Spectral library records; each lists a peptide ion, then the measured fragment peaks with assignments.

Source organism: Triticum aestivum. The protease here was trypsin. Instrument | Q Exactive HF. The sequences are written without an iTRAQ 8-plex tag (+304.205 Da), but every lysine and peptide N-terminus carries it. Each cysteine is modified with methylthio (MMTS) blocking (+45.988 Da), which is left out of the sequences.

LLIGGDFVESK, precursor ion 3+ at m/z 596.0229
102.055 7 immonium E
129.102 3
136.075 4
139.086 4
141.093 6
141.102 4
143.099 8
143.109 4
145.100 9
145.109 6
147.109 6
149.116 3
161.110 3
199.108 3
201.123 7 VE-CO internal
201.184 26
203.183 8
205.190 5
208.422 4
219.149 8
219.194 23
221.194 10
223.200 5
227.102 3
229.118 6 VE internal
230.077 10 GGD internal
235.108 3
302.153 3
305.210 13 whole tag
320.163 4
322.735 3
343.161 7 IGGD internal
345.177 4
349.150 3
351.245 3
377.144 3 GGDF internal
390.297 5 a1
417.292 3
418.293 57 b1
431.195 3
451.314 33 y1
456.243 3
503.381 6 a2
530.372 4
531.377 65 b2
537.342 4
538.346 51 y2
598.381 4
616.467 5 a3
643.460 3
644.461 32 b3
649.378 16 y3-H2O
660.420 5
666.386 4
667.389 52 y3
701.482 7 b4
758.501 5 b5
766.457 12 y4
872.529 6
873.530 100 b6
963.504 4
992.604 12 a7
1020.597 42 b7
1119.673 5 b8
Confidence: 0.99